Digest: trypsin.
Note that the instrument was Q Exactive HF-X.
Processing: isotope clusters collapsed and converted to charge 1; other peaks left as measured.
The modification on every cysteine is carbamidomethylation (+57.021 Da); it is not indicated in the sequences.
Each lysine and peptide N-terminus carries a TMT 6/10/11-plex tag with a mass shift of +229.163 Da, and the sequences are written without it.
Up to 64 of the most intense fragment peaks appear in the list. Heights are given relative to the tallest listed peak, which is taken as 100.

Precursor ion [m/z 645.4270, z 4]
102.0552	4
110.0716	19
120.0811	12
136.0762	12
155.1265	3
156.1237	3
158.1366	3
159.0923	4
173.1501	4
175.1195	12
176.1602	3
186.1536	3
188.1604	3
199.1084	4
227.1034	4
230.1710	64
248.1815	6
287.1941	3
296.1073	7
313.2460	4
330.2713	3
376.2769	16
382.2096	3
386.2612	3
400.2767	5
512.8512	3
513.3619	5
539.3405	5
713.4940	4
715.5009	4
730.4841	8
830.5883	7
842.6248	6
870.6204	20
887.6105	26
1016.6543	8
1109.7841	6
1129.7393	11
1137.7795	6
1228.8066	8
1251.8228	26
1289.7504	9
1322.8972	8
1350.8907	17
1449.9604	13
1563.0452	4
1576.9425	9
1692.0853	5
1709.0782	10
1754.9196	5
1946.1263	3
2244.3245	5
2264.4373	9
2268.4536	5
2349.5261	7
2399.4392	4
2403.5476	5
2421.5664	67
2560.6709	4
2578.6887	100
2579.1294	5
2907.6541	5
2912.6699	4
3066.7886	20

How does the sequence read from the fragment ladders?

Precursor m/z 645.4270, charge 4+, neutral mass 2577.679 Da.

Stepping through the y ions from the C-terminus, beginning from water plus a proton (19.018):
y1 376.2769: +357.2591 = K(+229.16)
y3 830.5883: +454.3114 = possibly K(+229.16) + P (order not shown)
y4 887.6105: +57.0222 = G
y5 1016.6543: +129.0438 = E
y6 1129.7393: +113.0850 = L/I
y7 1228.8066: +99.0673 = V
y? 1709.0782: +480.2716 = a stretch that the mass alone does not identify
Step from the final y ion to the whole peptide (MH+): 869.61 = a stretch that the mass alone does not identify

b-ion series, N-terminus onward, starting at 1.007 (a proton):
b1 287.1941: +286.1868 = G with the terminal +229.16
b2 400.2767: +113.0826 = L/I
b3 513.3619: +113.0852 = L/I
b4 870.6204: +357.2585 = K(+229.16)
b? 1137.7795: +267.1591 = a stretch that the mass alone does not identify
b? 1251.8228: +114.0433 = N
b? 1350.8907: +99.0679 = V
b? 1449.9604: +99.0697 = V
b? 1563.0452: +113.0848 = L/I
b? 1692.0853: +129.0401 = E

That gives GLLK<gap 267.1591>NVVLEG<gap 454.3114>K; these steps do not settle the rest. L is written for L/I.

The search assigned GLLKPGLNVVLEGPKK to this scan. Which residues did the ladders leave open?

PGL weighs 267.158, for the gap of 267.1591.
PK[TMT6plex] weighs 454.311, for the gap of 454.3114.
The whole peptide comes to 2577.676 Da, against 2577.679 measured.

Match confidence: near certain, 99%
Explained peaks:
376.2769  y1+
830.5883  y3+
887.6105  y4+
1016.6543  y5+
1129.7393  y6+
1228.8066  y7+
1709.0782  y12+
287.1941  b1+
400.2767  b2+
513.3619  b3+
870.6204  b4+
512.8512  b6++
1137.7795  b7+
1251.8228  b8+
1350.8907  b9+
1449.9604  b10+
1563.0452  b11+
1692.0853  b12+
842.6248  a4+
1109.7841  a7+
1322.8972  a9+
2578.6887  prec+
382.2096  int. PGLN
102.0552  E immonium
230.1710  tag ion